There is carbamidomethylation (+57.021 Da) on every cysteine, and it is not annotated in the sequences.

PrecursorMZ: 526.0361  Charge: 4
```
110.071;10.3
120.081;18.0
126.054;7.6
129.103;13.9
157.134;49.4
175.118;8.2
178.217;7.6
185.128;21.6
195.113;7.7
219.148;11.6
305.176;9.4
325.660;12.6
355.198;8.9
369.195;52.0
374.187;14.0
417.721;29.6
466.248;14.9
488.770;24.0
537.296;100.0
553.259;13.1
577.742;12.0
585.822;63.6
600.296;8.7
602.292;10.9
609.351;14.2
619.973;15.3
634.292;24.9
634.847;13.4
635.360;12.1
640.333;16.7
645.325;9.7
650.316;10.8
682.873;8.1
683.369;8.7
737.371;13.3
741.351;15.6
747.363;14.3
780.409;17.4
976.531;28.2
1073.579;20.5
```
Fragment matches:
  609.351 y5+
  305.176 y5++
  780.409 y7+
  976.531 y9+
  488.770 y9++
  1073.579 y10+
  537.296 y10++
  585.822 y11++
  682.873 y13++
  185.128 b2+
  640.333 b6+
  369.195 b7++
  417.721 b8++
  466.248 b9++
  157.134 a2+
  195.113 int PP
  110.071 Imm-H
  683.369 y13++ M+1
Call: ALDDKPPPPPPPVGNRPSIH, 90%
PTMs: none | Formula: C95H149N27O27 | Calculated mass: 2100.1116 Da | Precursor mass error: +1.7 ppm | Cleavages seen: 9 of 19 | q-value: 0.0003 | Cleavage: one end was not made by the enzyme | Stretches of unproven order: A1-L2, D3-P6, P12-V13, G14-N15, R16-H20

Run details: MS2 spectra: HCD, acquired on Orbitrap Fusion ETD. Origin: chemical peptide synthesis.